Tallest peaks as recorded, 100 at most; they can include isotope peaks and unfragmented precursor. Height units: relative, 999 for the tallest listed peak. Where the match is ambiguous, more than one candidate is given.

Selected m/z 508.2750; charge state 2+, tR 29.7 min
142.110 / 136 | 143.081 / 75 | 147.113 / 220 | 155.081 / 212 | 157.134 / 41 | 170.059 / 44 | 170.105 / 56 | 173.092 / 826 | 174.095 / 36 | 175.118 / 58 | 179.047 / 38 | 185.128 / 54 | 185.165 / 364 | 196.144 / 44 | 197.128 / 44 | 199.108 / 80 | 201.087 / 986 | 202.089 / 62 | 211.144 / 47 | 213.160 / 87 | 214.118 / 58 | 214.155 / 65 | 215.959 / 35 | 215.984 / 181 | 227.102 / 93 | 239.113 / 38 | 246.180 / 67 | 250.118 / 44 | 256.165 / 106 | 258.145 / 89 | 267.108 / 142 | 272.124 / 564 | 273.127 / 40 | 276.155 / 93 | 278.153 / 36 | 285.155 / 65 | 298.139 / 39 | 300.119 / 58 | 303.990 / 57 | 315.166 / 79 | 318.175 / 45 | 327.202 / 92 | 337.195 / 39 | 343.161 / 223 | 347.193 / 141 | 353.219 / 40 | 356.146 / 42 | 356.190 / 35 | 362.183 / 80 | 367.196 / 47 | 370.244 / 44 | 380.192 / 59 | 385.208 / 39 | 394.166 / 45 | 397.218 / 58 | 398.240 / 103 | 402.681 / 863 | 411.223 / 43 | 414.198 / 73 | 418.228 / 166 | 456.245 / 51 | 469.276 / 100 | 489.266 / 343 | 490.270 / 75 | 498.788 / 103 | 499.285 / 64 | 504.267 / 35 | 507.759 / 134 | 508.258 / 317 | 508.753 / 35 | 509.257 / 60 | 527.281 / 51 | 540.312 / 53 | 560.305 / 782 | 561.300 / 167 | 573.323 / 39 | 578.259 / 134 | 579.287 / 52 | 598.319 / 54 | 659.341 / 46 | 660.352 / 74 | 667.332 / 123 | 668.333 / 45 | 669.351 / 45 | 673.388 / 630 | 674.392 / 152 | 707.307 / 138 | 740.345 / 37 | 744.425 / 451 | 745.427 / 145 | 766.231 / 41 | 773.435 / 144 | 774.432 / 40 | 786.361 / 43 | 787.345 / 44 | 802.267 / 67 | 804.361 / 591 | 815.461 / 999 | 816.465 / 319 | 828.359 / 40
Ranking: {"AEAALAAAAEK": 0.99}
PTMs: none
Elemental formula: C43H74N12O16
Theoretical neutral mass: 1014.5346 Da
Precursor error: +0.9 ppm
Matched intensity: 57%
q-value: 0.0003
Protein: Selenoprotein H (SELENOH, A0AAA9TXF1)
Protein positions: 10-20
Precursor neutral mass: 1014.535 Da
Order taken from the database: A1-E2
Fragment matches: y9 (815.461) | b2 (201.087) | a2 (173.092) | y6 (560.305) | y7 (673.388) | b3 (272.124) | y8 (744.425) | y5 (489.266) | y9 M+1 (816.465) | b4 (343.161) | y1 (147.113) | y4 (418.228) | y7 M+1 (674.392) | y8 M+1 (745.427) | y3 (347.193) | int. AAL (256.165) | y2 (276.155) | int. AALA (327.202) | y2-18 (258.145) | a4 (315.166) | int. AA (143.081) | y5 M+1 (490.270) | int. AAAA (285.155) | a6 (499.285) | b2 M+1 (202.089) | int. AAA (214.118) | int. AL (185.128) | b7 (598.319) | b5 (456.245) | b6 (527.281) | b8 (669.351) | int. AL-28 (157.134) | b3 M+1 (273.127) | int. EAAL (385.208) | y7^2 (337.195) | a2 M+1 (174.095)

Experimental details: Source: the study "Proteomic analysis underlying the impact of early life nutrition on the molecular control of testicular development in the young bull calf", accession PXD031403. The material is from Bos taurus. Sample conditions: material: testes parenchyma. The digest was prepared with trypsin. Tandem mass spectra were obtained on Q Exactive by means of HCD fragmentation.